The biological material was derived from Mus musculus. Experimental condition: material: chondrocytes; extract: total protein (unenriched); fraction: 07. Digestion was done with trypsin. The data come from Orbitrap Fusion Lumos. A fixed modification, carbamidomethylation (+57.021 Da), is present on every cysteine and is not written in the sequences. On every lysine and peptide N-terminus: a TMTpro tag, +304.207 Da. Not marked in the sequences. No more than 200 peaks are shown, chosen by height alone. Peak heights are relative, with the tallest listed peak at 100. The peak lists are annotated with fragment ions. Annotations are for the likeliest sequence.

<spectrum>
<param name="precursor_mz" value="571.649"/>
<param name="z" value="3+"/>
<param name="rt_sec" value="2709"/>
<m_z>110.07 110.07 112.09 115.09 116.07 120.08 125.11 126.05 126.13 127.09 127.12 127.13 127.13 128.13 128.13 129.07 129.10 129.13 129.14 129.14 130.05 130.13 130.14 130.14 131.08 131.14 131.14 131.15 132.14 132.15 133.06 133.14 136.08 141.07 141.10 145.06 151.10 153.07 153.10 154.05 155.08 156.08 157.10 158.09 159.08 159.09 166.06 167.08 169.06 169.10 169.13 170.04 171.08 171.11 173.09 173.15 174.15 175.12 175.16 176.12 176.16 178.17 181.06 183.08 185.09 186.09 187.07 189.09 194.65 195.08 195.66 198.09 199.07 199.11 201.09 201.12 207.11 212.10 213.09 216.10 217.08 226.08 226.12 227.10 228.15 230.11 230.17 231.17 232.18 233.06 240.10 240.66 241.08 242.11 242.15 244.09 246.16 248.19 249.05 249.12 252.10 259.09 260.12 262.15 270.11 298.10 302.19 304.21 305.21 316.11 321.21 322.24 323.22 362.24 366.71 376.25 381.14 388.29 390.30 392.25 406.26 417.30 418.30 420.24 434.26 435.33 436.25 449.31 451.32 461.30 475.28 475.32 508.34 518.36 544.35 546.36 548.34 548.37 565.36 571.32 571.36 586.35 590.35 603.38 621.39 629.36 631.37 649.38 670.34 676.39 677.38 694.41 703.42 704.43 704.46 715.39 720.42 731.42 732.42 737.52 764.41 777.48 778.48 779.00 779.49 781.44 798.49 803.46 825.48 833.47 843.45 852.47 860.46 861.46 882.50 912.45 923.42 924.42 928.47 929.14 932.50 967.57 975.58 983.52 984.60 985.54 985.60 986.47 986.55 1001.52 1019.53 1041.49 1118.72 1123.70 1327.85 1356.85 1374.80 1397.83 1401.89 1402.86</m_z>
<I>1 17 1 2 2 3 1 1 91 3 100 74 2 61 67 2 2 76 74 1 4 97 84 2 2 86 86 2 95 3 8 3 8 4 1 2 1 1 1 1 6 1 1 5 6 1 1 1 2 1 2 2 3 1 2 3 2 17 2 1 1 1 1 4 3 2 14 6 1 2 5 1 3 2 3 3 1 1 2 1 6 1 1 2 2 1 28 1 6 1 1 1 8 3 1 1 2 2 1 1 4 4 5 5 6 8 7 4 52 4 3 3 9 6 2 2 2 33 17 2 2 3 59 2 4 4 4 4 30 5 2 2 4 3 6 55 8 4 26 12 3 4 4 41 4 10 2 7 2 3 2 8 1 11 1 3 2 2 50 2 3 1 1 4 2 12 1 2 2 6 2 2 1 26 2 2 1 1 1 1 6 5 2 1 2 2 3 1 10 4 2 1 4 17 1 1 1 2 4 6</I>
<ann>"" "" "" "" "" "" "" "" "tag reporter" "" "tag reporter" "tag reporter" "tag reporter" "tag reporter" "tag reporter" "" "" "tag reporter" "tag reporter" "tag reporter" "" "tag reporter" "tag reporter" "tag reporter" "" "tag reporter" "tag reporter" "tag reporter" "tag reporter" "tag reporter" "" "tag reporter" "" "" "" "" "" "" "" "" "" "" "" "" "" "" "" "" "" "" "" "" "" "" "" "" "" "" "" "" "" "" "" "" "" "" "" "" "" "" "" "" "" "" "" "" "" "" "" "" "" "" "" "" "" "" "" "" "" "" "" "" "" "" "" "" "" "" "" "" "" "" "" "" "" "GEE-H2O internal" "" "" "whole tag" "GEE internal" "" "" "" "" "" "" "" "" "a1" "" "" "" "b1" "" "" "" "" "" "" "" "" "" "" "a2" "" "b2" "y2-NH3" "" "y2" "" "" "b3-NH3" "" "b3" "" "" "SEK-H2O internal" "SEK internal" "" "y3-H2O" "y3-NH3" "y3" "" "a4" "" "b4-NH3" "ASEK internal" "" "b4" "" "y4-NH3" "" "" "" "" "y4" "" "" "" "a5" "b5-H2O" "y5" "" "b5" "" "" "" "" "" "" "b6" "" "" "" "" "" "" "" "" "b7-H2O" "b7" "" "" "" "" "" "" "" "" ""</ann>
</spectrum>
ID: IQGEEASEKN
Probability: 0.99
Modifications: only the fixed ones
Calculated monoisotopic mass: 1711.9238 Da
Cleavages seen: 8 of 9
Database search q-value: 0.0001
Protein match: Calcium uniporter regulatory subunit MCUb, mitochondrial (Mcub, Q810S1)
Taxon: Mus musculus
Order taken from the database: K9-N10